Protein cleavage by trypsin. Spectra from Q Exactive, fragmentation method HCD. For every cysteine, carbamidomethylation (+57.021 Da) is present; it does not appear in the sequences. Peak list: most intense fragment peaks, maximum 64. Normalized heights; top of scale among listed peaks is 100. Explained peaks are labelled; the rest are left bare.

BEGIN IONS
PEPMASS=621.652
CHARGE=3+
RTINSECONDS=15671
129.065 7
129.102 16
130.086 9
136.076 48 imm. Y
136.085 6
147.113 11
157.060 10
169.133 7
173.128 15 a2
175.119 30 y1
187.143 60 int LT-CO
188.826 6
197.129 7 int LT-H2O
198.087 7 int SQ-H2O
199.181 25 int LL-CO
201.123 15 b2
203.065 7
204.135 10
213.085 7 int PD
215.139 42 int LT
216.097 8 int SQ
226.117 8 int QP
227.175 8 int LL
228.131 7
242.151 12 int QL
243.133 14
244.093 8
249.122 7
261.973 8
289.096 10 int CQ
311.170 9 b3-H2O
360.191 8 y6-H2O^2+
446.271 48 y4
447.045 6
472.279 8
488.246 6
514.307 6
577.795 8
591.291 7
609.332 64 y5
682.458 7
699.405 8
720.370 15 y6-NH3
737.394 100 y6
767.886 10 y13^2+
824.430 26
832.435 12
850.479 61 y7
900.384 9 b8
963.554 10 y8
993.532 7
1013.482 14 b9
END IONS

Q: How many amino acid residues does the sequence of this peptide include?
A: Its length is 16 residues.

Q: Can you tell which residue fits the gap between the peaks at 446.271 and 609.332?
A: The residue mass of tyrosine (Y) is 163.063, which matches the gap of 163.061.

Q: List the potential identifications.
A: LSQPDACQLLQYGLTR
Confidence: very high